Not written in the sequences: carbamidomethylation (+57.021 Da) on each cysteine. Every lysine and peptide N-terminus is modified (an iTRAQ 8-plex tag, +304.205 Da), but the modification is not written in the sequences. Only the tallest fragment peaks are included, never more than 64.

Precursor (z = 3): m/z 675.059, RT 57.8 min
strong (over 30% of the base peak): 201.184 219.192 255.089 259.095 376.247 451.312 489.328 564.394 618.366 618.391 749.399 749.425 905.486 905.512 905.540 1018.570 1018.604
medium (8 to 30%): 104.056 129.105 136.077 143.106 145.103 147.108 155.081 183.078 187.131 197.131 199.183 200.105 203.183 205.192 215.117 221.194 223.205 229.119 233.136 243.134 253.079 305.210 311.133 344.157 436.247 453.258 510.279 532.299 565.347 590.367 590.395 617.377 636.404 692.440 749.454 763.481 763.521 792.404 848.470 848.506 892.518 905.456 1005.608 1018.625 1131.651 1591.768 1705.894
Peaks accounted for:
ion	m/z
y1	451.312
y2	564.394
y3	692.440
y4	763.481
y5	892.518
y6	1005.608
b1	376.247
b2	489.328
b3	618.366
b4	749.425
b5	848.470
b6	905.512
b7	1018.604
b8	1131.651
a3	590.367
cleaved tag	305.210
Peptide: ALEMVGLLEAQLK
Confidence: 0.99
Modified residues: only the fixed ones | Elemental formula: C77[13C]14H159N21[15N]2O25S | Theoretical neutral mass: 2022.2009 Da | Matched intensity: 38% | Measured neutral mass: 2022.155 Da | Stretches of unproven order: none

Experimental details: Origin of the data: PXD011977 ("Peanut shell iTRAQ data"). Organism: Arachis hypogaea. Proteomic identification and quantitation of peanut shells under different treatment conditions. Samples were iTRAQ-labelled, pooled into two multiplexed sets, and each set was separated into high-pH reversed-phase fractions analysed by LC-MS/MS. Conditions of this sample: run type: fraction series; material: shell; extract: high-pH reversed-phase peptide fraction; itraq channels: mixed treatment conditions. Digestion of the proteins employed trypsin. Instrument = TripleTOF 5600.